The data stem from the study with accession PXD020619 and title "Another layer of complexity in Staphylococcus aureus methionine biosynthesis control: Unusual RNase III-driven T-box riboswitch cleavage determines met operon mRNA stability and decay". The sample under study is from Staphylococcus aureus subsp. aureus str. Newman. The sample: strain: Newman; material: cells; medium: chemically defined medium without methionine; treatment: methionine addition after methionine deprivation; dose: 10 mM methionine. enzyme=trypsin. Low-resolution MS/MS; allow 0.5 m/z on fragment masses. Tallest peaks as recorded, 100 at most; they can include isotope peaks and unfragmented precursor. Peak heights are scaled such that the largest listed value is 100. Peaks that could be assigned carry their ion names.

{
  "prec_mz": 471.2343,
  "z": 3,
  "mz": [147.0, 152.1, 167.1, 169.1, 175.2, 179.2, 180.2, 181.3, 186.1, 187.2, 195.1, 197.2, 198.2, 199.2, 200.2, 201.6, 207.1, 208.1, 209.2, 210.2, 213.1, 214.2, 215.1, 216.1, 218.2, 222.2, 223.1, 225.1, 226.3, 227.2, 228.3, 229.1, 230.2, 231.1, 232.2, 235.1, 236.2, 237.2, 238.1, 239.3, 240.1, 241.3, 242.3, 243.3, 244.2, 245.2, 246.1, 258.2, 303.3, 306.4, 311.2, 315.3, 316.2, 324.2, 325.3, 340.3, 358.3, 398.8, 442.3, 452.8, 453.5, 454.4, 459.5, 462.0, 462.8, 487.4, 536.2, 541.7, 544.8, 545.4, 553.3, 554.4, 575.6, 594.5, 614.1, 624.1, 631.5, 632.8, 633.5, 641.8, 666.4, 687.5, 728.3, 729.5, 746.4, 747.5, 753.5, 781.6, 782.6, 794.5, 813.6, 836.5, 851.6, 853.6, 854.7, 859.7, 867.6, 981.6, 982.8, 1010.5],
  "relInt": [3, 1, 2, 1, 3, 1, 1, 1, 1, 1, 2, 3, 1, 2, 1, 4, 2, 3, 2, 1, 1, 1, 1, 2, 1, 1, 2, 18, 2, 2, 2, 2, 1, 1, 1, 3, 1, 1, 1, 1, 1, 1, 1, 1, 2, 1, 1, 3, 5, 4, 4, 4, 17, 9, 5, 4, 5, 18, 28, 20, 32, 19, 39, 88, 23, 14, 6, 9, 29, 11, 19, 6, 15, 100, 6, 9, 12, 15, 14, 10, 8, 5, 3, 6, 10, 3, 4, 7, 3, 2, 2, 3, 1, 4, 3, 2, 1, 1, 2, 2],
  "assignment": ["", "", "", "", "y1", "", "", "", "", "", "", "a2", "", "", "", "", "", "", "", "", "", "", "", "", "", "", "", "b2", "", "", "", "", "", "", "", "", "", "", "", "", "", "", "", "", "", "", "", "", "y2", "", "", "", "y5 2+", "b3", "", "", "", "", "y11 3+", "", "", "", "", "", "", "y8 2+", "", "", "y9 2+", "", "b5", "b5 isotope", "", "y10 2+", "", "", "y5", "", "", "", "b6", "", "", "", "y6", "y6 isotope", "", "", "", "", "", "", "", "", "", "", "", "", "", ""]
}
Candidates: {"SHVDNIDNDVKR": "very strong"}
Modified residues: none | Theoretical neutral mass: 1410.6852 Da | Precursor error: -2.9 ppm | Bond coverage: 9 of 11